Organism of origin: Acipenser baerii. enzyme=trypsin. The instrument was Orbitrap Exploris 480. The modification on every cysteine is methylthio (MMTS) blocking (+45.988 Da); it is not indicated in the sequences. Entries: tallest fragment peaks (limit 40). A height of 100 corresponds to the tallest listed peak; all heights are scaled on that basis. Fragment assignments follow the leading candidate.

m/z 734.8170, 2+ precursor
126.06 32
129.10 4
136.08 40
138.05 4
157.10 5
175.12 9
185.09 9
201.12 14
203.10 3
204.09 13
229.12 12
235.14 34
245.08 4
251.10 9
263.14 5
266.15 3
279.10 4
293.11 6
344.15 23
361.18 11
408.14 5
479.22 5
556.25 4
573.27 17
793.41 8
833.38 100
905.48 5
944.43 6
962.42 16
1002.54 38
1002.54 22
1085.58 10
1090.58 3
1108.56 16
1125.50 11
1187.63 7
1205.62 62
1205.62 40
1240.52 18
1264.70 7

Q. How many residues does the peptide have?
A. 12 residues long.

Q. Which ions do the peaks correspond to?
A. y1 175.12 | y3 361.18 | y5 573.27 | y7 833.38 | y8 962.42 | y9 1125.50 | y10 1240.52 | b2 229.12 | b3 344.15 | a2 201.12 | int(ED) 245.08 | int(DY-CO) 251.10 | int(DY) 279.10 | int(YE) 293.11 | int(EDY) 408.14 | Y immonium 136.08

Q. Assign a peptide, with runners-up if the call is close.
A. VEDYEPYPDEGR [secure]

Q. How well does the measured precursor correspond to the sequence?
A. The computed m/z is 734.8150; the error is therefore +2.8 ppm.

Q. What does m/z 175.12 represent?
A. The signal at m/z 175.12 is annotated y1: the last residue (R), charge 1+.

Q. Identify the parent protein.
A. Protein transport protein Sec31A (EOD39_4879, A0A444UGI0, Acipenser ruthenus), residues 60 to 71; it is shared, with other genes numbering 2.